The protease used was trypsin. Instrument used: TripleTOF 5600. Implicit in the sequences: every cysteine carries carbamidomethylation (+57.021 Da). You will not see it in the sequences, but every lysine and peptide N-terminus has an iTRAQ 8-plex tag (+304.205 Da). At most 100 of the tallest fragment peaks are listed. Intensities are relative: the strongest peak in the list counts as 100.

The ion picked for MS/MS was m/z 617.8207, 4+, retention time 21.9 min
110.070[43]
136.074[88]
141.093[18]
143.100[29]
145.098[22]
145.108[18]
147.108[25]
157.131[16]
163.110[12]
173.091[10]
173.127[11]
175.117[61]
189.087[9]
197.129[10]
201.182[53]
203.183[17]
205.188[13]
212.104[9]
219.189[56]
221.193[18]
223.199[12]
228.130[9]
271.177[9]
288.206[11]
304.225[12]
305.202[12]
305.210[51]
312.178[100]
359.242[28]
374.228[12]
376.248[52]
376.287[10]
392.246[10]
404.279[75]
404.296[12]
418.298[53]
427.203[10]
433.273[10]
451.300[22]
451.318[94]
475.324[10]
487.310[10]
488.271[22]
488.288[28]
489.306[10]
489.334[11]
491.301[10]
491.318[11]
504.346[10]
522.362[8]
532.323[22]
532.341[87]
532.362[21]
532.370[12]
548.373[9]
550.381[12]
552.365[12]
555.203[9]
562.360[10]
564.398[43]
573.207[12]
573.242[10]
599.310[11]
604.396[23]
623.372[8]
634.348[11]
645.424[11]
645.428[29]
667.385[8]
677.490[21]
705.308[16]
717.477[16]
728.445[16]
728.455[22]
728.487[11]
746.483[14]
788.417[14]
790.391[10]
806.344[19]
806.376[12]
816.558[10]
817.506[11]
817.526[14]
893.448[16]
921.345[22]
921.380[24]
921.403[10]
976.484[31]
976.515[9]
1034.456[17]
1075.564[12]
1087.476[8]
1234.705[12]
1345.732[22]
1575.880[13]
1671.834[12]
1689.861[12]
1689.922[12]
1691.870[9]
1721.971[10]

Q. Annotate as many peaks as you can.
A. y(1) 175.117, y(2) 288.206, y(3) 359.242, y(4) 488.288, y(7) 893.448, b(1) 376.248, b(2) 489.334, b(10) 1345.732, b(12)++ 788.417, b(13) 1689.861, y(2)-NH3 271.177, y(5)-NH3 599.310, b(13)-H2O 1671.834, a(3) 548.373, imm. Y 136.074, cleaved tag 305.210

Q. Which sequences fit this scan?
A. AISNALRGEETENYQEAIR
Estimated probability: 0.99
Looks chimeric with: LNITAIDTYDDHR (3+), giving y(2) 312.178, y(3) 427.203, b(2) 532.341, b(3) 645.424, y(6) 806.344, b(5) 817.506, y(8) 1034.456